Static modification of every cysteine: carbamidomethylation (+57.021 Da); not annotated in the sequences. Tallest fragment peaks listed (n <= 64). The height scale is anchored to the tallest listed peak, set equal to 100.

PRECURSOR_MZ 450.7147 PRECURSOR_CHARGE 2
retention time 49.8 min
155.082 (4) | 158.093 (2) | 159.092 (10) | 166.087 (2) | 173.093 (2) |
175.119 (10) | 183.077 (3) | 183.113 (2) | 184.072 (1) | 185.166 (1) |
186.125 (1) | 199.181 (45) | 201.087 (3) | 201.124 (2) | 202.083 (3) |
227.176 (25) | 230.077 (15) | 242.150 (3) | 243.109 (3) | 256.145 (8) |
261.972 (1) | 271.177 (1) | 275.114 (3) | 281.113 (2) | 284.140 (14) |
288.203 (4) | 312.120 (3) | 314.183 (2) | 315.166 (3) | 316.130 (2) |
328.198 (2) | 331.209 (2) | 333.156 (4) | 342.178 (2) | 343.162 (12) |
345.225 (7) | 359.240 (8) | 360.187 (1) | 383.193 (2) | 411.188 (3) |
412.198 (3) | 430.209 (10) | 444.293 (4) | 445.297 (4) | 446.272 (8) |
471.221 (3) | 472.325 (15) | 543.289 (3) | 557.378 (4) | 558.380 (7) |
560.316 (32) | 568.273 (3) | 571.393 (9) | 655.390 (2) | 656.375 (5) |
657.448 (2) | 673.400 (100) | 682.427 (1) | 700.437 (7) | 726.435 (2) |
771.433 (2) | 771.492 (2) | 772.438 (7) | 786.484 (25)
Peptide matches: no confident match
Neutral mass: 899.415 Da

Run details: The biological source of the sample is Chlamydomonas reinhardtii. Enzyme used for proteolysis: trypsin. Instrument for these spectra: Orbitrap Exploris 480.